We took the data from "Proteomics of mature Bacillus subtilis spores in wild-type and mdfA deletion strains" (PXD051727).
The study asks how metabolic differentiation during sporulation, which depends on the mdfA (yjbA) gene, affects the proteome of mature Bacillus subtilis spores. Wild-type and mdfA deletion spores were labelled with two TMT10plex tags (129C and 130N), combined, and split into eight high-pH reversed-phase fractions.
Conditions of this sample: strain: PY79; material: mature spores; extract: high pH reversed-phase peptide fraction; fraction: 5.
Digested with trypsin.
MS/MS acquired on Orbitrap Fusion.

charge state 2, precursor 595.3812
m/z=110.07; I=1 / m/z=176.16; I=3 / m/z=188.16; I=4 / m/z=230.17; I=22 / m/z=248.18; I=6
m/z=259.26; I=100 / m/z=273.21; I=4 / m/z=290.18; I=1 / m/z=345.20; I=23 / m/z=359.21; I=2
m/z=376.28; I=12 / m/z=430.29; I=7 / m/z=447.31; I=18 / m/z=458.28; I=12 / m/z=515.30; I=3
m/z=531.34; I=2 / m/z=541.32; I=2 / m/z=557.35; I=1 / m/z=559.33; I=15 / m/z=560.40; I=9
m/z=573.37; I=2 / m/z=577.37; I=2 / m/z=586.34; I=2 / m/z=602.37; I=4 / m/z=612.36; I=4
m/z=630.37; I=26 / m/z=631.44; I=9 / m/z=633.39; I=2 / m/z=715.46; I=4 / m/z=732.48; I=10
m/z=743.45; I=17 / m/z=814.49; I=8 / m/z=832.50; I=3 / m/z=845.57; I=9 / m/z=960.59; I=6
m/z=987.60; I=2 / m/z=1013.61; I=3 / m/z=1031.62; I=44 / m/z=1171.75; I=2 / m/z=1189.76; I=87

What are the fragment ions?
376.28 [y1 +K[+229.1629]] | 447.31 [y2 +A] | 560.40 [y3 +I] | 631.44 [y4 +A] | 732.48 [y5 +T] | 845.57 [y6 +L] | 345.20 [b1 +[+229.1629]-D] | 458.28 [b2 +L] | 559.33 [b3 +T] | 630.37 [b4 +A] | 743.45 [b5 +I] | 814.49 [b6 +A] | 715.46 [y5-NH3] | 541.32 [b3-H2O] | 612.36 [b4-H2O] | 430.29 [a2] | 531.34 [a3] | 602.37 [a4] | 1189.76 [p] | 230.17 [whole tag]

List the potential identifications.
[+229.1629]-DLTAIAK[+229.1629]
Reliability: near certain, 99%